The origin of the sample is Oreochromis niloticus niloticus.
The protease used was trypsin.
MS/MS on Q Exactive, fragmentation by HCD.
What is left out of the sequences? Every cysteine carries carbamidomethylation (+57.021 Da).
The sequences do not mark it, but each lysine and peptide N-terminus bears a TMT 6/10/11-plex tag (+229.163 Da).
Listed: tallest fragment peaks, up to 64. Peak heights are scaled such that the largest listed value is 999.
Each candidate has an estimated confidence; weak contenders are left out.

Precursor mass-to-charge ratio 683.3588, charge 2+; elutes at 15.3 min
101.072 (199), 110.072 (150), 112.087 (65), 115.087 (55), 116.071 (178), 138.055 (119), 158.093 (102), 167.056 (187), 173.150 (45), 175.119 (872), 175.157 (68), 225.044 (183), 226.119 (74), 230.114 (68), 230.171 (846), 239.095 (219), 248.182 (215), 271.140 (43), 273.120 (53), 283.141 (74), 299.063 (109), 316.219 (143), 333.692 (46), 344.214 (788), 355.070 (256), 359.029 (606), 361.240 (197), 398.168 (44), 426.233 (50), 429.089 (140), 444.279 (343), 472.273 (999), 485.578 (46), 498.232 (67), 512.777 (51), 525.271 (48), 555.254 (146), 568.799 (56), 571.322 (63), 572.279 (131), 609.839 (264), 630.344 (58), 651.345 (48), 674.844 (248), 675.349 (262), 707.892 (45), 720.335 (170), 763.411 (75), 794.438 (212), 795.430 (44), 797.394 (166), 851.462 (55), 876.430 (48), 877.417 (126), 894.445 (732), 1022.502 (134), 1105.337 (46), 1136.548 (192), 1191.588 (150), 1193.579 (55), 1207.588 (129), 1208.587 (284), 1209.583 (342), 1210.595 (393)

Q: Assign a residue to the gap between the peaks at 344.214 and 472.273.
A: Spacing 128.059 -> glutamine (Q), residue mass 128.059.

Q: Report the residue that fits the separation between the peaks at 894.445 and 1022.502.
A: The peaks are 128.057 apart, matching glutamine (Q) with residue mass 128.059.

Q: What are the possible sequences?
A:
1. NQPPQGPQDR, probability 0.99

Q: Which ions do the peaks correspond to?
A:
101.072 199 Imm-Q
110.072 150 ?
112.087 65 Imm-R-NH3
115.087 55 ?
116.071 178 ?
138.055 119 ?
158.093 102 y1-NH3
167.056 187 ?
173.150 45 ?
175.119 872 y1
175.157 68 ?
225.044 183 ?
226.119 74 internal QP
230.114 68 ?
230.171 846 cleaved tag
239.095 219 ?
248.182 215 ?
271.140 43 ?
273.120 53 y2-NH3
283.141 74 internal PQG
299.063 109 ?
316.219 143 a1
333.692 46 ?
344.214 788 b1
355.070 256 ?
359.029 606 ?
361.240 197 ?
398.168 44 internal GPQD
426.233 50 ?
429.089 140 ?
444.279 343 a2
472.273 999 b2
485.578 46 ?
498.232 67 y4-NH3
512.777 51 ?
525.271 48 ?
555.254 146 y5-NH3
568.799 56 ?
571.322 63 ?
572.279 131 y5
609.839 264 ?
630.344 58 ?
651.345 48 ?
674.844 248 prec-NH3++
675.349 262 prec-NH3++ isotope
707.892 45 ?
720.335 170 ?
763.411 75 ?
794.438 212 b5
795.430 44 ?
797.394 166 y7
851.462 55 b6
876.430 48 y8-H2O
877.417 126 y8-NH3
894.445 732 y8
1022.502 134 y9
1105.337 46 ?
1136.548 192 ?
1191.588 150 b9
1193.579 55 ?
1207.588 129 ?
1208.587 284 ?
1209.583 342 ?
1210.595 393 ?